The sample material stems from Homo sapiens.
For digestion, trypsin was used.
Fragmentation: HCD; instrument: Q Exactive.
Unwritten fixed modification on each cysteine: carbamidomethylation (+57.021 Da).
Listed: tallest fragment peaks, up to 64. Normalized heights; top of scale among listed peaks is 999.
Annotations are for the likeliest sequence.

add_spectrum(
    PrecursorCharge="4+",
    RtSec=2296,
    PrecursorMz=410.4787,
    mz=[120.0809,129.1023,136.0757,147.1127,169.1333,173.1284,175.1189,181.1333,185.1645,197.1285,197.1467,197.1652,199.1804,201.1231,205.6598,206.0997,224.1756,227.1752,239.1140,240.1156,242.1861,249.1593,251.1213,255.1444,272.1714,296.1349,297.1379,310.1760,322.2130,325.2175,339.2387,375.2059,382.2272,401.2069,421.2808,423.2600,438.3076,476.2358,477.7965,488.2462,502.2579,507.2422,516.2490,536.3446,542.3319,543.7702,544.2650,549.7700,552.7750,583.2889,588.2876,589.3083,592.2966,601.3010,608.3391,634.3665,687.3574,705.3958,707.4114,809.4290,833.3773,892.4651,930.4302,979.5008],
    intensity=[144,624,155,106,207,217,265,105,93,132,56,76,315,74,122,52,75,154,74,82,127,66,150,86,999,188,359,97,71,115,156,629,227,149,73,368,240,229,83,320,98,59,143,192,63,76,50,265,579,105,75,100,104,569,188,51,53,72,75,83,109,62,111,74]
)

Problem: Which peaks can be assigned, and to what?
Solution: 175.12 = y1+ +R, 272.17 = y2+ +P, 488.25 = y4+ +SE, 552.78 = y9++, 601.30 = y10++ +P, 242.19 = b2+ +KI, 339.24 = b3+ +P, 438.31 = b4+ +V, 255.14 = y2-NH3+, 833.38 = y7-H2O+, 543.77 = y9-H2O++, 544.27 = y9-NH3++, 592.30 = y10-H2O++, 224.18 = b2-H2O+, 322.21 = b3-NH3+, 421.28 = b4-NH3+, 120.08 = imm F

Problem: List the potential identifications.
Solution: KIPVPPRDFTSEPR
Match confidence: 0.99